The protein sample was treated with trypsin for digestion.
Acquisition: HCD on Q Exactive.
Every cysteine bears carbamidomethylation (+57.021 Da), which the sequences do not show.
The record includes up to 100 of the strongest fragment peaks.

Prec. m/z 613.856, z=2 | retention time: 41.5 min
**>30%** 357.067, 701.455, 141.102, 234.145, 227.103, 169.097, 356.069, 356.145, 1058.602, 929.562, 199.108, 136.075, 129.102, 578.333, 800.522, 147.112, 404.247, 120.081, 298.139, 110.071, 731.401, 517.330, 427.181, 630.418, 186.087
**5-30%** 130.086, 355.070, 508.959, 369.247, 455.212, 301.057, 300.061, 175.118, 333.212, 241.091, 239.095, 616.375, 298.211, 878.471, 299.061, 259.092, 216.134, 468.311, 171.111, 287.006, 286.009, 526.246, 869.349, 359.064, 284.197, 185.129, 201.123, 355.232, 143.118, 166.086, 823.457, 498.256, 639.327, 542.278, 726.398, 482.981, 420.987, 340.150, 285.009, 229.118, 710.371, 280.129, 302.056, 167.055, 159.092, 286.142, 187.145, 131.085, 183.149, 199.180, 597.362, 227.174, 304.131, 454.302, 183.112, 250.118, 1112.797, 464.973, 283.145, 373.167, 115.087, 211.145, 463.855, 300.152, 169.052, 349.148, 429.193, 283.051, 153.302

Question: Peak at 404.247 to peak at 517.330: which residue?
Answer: The residue mass of leucine or isoleucine (L/I) is 113.084, which matches the gap of 113.083.

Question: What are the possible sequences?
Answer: APEEVALLAVSK
Conf.: 0.99

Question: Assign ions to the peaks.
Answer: 129.102 is y1-H2O; 130.086 is y1-NH3; 141.102 is a2; 147.112 is y1; 169.097 is b2; 216.134 is y2-H2O; 234.145 is y2; 280.129 is b3-H2O; 284.197 is internal VAL; 298.139 is b3; 298.211 is internal ALL; 300.152 is internal EVA; 333.212 is y3; 356.145 is internal PEE; 369.247 is internal ALLA; 404.247 is y4; 427.181 is b4; 429.193 is internal EEVA; 455.212 is internal PEEV; 498.256 is a5; 517.330 is y5; 526.246 is b5; 578.333 is y11 2+; 630.418 is y6; 701.455 is y7; 710.371 is b7; 800.522 is y8; 823.457 is b8; 929.562 is y9; 1058.602 is y10

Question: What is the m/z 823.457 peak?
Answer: m/z 823.457: b8, the first 8 residues (APEEVALL), charge 1+.

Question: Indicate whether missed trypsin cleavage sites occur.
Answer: There are none.

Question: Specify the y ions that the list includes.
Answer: y1, y2, y3, y4, y5, y6, y7, y8, y9, y10 and y11.

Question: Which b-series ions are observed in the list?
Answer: b2, b3, b4, b5, b7 and b8.